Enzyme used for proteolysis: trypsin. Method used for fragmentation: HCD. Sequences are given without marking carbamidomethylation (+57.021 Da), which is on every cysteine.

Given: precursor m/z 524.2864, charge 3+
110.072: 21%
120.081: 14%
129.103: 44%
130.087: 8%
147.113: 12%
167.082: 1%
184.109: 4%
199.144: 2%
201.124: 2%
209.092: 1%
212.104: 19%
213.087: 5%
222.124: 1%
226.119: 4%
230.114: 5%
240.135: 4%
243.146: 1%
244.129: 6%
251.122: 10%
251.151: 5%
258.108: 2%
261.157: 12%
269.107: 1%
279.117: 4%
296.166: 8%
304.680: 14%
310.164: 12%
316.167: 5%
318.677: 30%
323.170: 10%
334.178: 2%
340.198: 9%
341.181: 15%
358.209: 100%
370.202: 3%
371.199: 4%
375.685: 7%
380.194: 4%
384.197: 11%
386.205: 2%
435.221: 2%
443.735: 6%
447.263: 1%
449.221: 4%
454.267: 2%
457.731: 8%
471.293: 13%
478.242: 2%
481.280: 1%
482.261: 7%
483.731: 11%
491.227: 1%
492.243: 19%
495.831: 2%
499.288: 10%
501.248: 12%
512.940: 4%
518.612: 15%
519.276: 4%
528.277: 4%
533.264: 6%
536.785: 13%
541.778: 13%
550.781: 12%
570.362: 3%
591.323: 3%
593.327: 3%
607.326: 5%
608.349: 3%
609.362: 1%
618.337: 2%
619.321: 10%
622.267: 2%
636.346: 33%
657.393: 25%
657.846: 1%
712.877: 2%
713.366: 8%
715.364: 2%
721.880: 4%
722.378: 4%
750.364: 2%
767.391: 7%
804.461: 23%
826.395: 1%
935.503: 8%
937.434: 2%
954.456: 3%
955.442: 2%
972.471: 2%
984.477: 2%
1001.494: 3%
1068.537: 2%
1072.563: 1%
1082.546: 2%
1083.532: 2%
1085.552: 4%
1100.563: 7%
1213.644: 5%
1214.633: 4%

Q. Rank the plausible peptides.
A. KQELHMFSVIPNK
Estimated confidence: 99%

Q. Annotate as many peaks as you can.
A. y1 +K at 147.113, y2 +N at 261.157, y3 +P at 358.209, y4 +I at 471.293, y5 +V at 570.362, y6 +S at 657.393, y7 +F at 804.461, y8 +M at 935.503, y9 +H at 1072.563, y9++ at 536.785, y10++ +L at 593.327, y11++ +E at 657.846, y12++ +Q at 721.880, b3 +KQE at 386.205, b4 +L at 499.288, b5 +H at 636.346, b5++ at 318.677, b6 +M at 767.391, b6++ at 384.197, b7++ +F at 457.731, b8 +S at 1001.494, b8++ at 501.248, b9 +V at 1100.563, b9++ at 550.781, b10 +I at 1213.644, b10++ at 607.326, b12++ +PN at 712.877, y1-H2O at 129.103, y1-NH3 at 130.087, y2-H2O at 243.146, y2-NH3 at 244.129, y3-H2O at 340.198, y3-NH3 at 341.181, y4-NH3 at 454.267, y9-NH3++ at 528.277, y12-NH3++ at 713.366, b2-NH3 at 240.135, b4-H2O at 481.280, b4-NH3 at 482.261, b5-H2O at 618.337, b5-NH3 at 619.321, b5-NH3++ at 310.164, b6-NH3 at 750.364, b6-NH3++ at 375.685, b7-NH3++ at 449.221, b8-H2O++ at 492.243, b9-H2O at 1082.546, b9-NH3 at 1083.532, b9-H2O++ at 541.778, a5 at 608.349, precursor-NH3+++ at 518.612, PN-CO internal at 184.109, PN internal at 212.104, QE-CO internal at 230.114, MF-CO internal at 251.122, LH internal at 251.151, QE internal at 258.108, HM internal at 269.107, MF internal at 279.117, FSV-H2O internal at 316.167, FSV internal at 334.178, ELH internal at 380.194, FSVI internal at 447.263, imm. H at 110.072, imm. F at 120.081, y12++ isotope at 722.378

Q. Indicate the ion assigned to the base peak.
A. It is y3 at m/z 358.209: the last 3 residues (PNK), charge 1+.

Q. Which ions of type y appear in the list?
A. y1, y2, y3, y4, y5, y6, y7, y8, y9, y10, y11 and y12.